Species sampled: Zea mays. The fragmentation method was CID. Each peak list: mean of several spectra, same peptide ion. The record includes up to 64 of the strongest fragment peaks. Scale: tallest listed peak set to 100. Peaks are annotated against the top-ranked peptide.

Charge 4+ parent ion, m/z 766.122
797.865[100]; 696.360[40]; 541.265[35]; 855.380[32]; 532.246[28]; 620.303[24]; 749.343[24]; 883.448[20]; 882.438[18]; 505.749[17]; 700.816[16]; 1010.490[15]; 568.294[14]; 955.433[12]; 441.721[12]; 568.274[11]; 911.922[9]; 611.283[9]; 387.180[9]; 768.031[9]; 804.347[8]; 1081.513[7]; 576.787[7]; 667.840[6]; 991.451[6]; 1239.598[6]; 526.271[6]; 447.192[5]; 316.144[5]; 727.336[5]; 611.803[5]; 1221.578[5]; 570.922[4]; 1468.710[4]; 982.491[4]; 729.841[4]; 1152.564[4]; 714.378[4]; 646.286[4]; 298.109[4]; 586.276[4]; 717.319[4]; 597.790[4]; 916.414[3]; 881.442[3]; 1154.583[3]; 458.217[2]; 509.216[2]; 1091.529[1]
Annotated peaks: 447.19 [y4]; 646.29 [y7 +AAG]; 717.32 [y8 +A]; 804.35 [y9 +S]; 700.82 [y14^2]; 749.34 [y15^2 +P]; 797.87 [y16^2 +P]; 532.25 [y16^3]; 855.38 [y17^2 +D]; 911.92 [y18^2 +L]; 955.43 [y19^2 +S]; 727.34 [y22^3 +QAA]; 568.29 [b6]; 696.36 [b7 +Q]; 882.44 [b8 +W]; 1010.49 [b9 +Q]; 1081.51 [b10 +A]; 1152.56 [b11 +A]; 1239.60 [b12 +S]; 1221.58 [b12-18]; 982.49 [a9]; 316.14 [int SLD]; 387.18 [int ASLD]; 526.27 [int PPPPH]; 883.45 [b8 iso1]
Peptide: VPGSNIQWQAASLDPPPPHHQSAAAGYGAH
Certainty: likely, 80%
Lower-ranked matches: PVGSNIQWQAASLDPPPPHHQSAAAGYGAH (unlikely, 20%)